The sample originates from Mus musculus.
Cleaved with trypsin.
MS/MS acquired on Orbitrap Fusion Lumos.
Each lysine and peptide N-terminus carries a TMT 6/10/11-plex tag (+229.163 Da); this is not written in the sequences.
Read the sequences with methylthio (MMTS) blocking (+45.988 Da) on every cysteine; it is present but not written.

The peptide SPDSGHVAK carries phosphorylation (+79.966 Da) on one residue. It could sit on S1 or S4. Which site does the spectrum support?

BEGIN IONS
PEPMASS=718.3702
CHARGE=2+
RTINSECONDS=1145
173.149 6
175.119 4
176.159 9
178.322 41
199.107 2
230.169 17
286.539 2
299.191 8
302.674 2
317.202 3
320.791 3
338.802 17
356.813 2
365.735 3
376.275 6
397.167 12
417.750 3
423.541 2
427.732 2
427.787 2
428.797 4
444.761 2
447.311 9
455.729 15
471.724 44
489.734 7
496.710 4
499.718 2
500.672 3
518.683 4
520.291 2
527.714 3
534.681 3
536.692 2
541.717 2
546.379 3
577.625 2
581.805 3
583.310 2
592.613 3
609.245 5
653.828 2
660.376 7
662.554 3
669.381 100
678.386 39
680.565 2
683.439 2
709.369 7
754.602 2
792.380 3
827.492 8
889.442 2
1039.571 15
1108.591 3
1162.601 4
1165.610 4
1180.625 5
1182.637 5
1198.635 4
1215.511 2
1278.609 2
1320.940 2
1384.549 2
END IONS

The modification lies on S1, hence S(ph)PDSGHVAK. The ion evidence from b1 at 397.167, y6 at 827.492 and y8 at 1039.571 matches a modified S1 and not a modification on S4.

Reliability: firm
Ion assignments: 230.169: intact tag, 376.275: y1, 397.167: b1, 447.311: y2, 520.291: y8^2, 546.379: y3, 609.245: b3, 669.381: prec-H3PO4^2, 683.439: y4, 709.369: prec-H2O^2, 792.380: b6-H3PO4, 827.492: y6, 1039.571: y8